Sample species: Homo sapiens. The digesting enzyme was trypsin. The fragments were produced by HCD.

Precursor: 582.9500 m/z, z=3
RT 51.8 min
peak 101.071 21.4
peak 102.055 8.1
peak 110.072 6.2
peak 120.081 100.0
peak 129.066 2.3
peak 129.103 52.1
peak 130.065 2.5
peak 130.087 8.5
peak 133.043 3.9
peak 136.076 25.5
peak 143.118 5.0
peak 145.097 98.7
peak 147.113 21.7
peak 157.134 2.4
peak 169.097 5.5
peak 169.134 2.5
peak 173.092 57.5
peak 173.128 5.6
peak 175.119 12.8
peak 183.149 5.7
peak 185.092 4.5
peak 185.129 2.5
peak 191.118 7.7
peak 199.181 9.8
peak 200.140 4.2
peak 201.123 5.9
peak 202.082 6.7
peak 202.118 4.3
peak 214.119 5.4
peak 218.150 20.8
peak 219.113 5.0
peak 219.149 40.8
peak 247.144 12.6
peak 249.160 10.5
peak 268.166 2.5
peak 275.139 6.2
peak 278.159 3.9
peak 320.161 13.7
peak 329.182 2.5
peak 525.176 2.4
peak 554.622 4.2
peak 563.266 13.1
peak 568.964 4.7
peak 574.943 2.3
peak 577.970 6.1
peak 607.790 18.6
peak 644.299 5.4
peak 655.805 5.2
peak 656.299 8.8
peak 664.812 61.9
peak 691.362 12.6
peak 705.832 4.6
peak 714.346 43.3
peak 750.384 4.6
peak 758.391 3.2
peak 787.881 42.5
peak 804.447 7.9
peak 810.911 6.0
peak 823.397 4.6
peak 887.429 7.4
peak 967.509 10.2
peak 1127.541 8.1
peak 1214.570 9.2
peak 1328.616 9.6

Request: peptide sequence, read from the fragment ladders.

The precursor ion at m/z 582.9500 carries charge 3+, so its neutral mass is 1745.828 Da.

From a start of water plus a proton (19.018), the y ions read from the C-terminal end:
y1 147.113: +128.095 = K
y2 218.150: +71.037 = A
y(n) 563.266: +345.116 = unidentified residues
y(n) 691.362: +128.096 = K
y(n) 804.447: +113.085 = L/I
y(n) 967.509: +163.062 = Y
y(n) 1127.541: +160.032 = C(+57.02)
y(n) 1214.570: +87.029 = S
y(n) 1328.616: +114.046 = N
Taking the last y ion from MH+ leaves 418.22 = unidentified residues

b series, N-terminal residue first, counted from a proton (1.007):
b2 173.092: +172.085 = possibly A + T (order not shown)
b3 320.161: +147.069 = F

b 320.161 plus y 1328.616 differs from the neutral mass plus two protons by 99.07 = V

Partial sequence: [172.085]FVNSC(cam)YLK[345.116]AK. Each L may be isoleucine.

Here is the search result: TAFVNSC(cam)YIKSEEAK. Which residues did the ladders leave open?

172.085: TA, 172.085 by calculation
345.116: SEE, 345.117 by calculation
Peptide mass: 1745.829 Da (calculated).

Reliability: 99%
Marked peaks: 120.081 -> imm F | 145.097 -> a2 | 664.812 -> y11++ | 173.092 -> b2 | 129.103 -> y1-H2O | 714.346 -> y12++ | 787.881 -> y13++ | 219.149 -> internal-FV-CO | 136.076 -> imm Y | 147.113 -> y1 | 218.150 -> y2 | 607.790 -> y10++ | 320.161 -> b3 | 563.266 -> y5 | 691.362 -> y6 | 247.144 -> internal-FV | 967.509 -> y8 | 1328.616 -> y11 | 1214.570 -> y10 | 656.299 -> y11-NH3++ | 130.087 -> y1-NH3 | 1127.541 -> y9 | 102.055 -> imm E | 804.447 -> y7 | 191.118 -> internal-AF-CO | 202.082 -> internal-NS | 201.123 -> y2-NH3 | 214.119 -> internal-VN | 655.805 -> y11-H2O++ | 219.113 -> internal-AF | 823.397 -> y14++ | 705.832 -> y12-NH3++ | 200.140 -> y2-H2O | 133.043 -> imm C(cam) | 329.182 -> y3-H2O | 525.176 -> internal-NSC(cam)Y